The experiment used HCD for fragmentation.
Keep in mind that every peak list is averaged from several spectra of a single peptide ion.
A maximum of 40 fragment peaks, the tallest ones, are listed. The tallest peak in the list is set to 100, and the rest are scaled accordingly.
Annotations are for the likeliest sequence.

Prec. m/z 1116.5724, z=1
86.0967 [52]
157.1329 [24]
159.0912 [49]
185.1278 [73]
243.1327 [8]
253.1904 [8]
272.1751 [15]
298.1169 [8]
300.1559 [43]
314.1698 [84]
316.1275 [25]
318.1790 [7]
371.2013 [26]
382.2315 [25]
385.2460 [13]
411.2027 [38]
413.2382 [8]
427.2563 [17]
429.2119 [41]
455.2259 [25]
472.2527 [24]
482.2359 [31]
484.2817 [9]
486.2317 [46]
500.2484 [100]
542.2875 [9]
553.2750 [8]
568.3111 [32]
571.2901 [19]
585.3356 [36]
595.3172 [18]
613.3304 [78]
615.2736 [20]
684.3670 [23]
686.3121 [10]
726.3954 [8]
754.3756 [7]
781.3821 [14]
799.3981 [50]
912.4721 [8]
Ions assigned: L/I immonium at 86.10; a2 at 157.13; W immonium at 159.09; b2 at 185.13; int LE at 243.13; int EW-H2O at 298.12; int LAD at 300.16; b3 at 314.17; int EW at 316.13; y2 at 318.18; int WLA at 371.20; int LEW-H2O at 411.20; int LADI at 413.24; int LEW at 429.21; a4 at 472.25; b4-H2O at 482.24; y4-H2O at 486.23; b4 at 500.25; int LEWL at 542.29; a5 at 585.34; b5-H2O at 595.32; b5 at 613.33; b6 at 684.37; b7-H2O at 781.38; b7 at 799.40; b8 at 912.47
Suggested sequence: ALEWLADIW, probability 0.99
PTMs: none
Formula: C55H77N11O14
Monoisotopic mass: 1115.5651 Da
Intensity explained: 81%
Bonds covered: 7 of 8
Residues the ladder does not order: A1-L2